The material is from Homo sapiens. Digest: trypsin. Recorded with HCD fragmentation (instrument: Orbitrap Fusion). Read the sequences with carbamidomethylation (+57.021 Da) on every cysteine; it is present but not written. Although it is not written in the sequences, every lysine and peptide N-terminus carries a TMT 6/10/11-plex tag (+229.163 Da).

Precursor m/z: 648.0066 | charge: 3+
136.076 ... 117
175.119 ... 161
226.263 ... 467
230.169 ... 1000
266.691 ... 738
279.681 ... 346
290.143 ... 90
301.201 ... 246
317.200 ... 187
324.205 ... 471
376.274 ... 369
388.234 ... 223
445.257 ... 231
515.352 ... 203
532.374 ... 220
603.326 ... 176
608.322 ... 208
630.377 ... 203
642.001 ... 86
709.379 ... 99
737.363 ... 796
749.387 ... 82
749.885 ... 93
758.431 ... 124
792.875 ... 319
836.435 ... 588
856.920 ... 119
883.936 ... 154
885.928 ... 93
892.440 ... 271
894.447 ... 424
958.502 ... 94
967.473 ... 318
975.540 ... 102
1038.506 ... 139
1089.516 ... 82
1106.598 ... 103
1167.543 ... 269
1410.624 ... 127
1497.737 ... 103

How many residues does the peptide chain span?
It has 12 residues.

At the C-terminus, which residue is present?
Lysine, i.e. K.

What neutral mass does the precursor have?
It comes to 1940.998 Da, via (m/z − 1.00728) × 3.

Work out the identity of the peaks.
376.274 y(1) +K; 532.374 y(2) +R; 266.691 y(2)²⁺; 324.205 y(3)²⁺ +N(deam); 388.234 y(4)²⁺ +Q; 975.540 y(6) +AE; 603.326 y(8)²⁺ +VM; 1497.737 y(10) +YE; 749.387 y(10)²⁺; 317.200 b(1) +S; 445.257 b(2) +Q; 608.322 b(3) +Y; 737.363 b(4) +E; 836.435 b(5) +V; 967.473 b(6) +M; 1038.506 b(7) +A; 1167.543 b(8) +E; 1410.624 b(10) +QN(deam); 515.352 y(2)-NH3; 630.377 y(3)-NH3; 758.431 y(4)-NH3; 958.502 y(6)-NH3; 642.001 precursor-H2O³⁺; 136.076 immonium Y; 230.169 cleaved tag; 749.885 y(10)²⁺ isotope

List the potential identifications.
SQYEVMAEQN(deam)RK
ID confidence: 99%

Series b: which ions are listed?
b1, b2, b3, b4, b5, b6, b7, b8 and b10.

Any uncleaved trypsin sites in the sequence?
1: after R11.

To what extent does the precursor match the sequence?
Using the theoretical m/z of 648.0083, one obtains an error of -2.7 ppm.